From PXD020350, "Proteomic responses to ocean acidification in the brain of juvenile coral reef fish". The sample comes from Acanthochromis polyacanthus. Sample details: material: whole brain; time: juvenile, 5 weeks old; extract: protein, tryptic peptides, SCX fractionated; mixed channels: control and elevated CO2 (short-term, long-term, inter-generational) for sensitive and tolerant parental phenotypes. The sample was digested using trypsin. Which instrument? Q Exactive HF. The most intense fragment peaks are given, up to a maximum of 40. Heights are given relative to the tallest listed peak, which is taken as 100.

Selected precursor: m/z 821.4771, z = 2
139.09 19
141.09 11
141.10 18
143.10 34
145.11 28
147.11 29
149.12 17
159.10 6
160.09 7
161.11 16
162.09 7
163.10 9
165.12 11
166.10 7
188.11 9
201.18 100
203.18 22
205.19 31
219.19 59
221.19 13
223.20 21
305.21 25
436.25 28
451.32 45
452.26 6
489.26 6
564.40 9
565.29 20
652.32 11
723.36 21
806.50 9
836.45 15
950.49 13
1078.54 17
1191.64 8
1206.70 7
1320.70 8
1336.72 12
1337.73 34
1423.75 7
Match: [iTRAQ8plex]-MESALNQLK[iTRAQ8plex] 0.99
Modifications: an iTRAQ 8-plex tag on the N-terminus and an iTRAQ 8-plex tag on K9
Calculated monoisotopic mass: 1640.9381 Da
Error: +0.9 ppm
Share of listed intensity explained: 30%
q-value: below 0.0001
Protein: Transaldolase (A0A3Q1EC85)
Position in protein: 12-20
Order not fixed by the main ion series: none
What each peak is:
305.21 intact tag
436.25 b1
451.32 y1
564.40 y2
565.29 b2
652.32 b3
723.36 b4
806.50 y4
836.45 b5
950.49 b6
1078.54 b7
1191.64 b8
1206.70 y8